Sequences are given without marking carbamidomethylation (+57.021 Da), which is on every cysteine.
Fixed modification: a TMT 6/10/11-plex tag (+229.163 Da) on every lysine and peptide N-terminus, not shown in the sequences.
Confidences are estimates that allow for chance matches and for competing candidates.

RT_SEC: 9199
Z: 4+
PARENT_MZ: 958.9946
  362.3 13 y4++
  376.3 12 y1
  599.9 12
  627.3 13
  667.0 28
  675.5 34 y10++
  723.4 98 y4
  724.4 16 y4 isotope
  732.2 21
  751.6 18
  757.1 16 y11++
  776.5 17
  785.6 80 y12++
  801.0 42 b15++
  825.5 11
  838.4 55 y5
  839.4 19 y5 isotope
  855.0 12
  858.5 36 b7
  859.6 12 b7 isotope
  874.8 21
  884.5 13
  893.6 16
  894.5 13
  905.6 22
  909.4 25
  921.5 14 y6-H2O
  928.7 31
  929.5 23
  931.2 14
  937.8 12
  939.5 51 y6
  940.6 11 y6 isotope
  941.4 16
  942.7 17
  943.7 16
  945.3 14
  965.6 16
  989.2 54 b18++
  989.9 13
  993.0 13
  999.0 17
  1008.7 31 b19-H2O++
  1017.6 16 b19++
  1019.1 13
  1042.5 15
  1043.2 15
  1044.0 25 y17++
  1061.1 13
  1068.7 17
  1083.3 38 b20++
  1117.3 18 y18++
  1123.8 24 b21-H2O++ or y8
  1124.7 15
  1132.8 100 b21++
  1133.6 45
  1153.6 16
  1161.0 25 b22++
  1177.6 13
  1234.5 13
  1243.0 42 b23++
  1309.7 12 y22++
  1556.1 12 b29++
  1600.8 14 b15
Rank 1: GQPFGAAVSTAGEVVFQTGMVGYPEALTDPSYK (high)
Modifications: only the fixed ones
Theoretical neutral mass: 3831.9435 Da
Share of listed intensity explained: 60%
Cleavages seen: 14 of 32
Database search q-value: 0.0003
Protein match: Multifunctional protein CAD (CAD, P27708)
Position in protein: 14-46
Taxon: Homo sapiens
Measured neutral mass: 3831.949 Da

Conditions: The sample was taken from Homo sapiens. The digestion used trypsin. Spectra were recorded on Orbitrap Fusion Lumos using CID fragmentation. Low-resolution MS/MS; allow 0.5 m/z on fragment masses.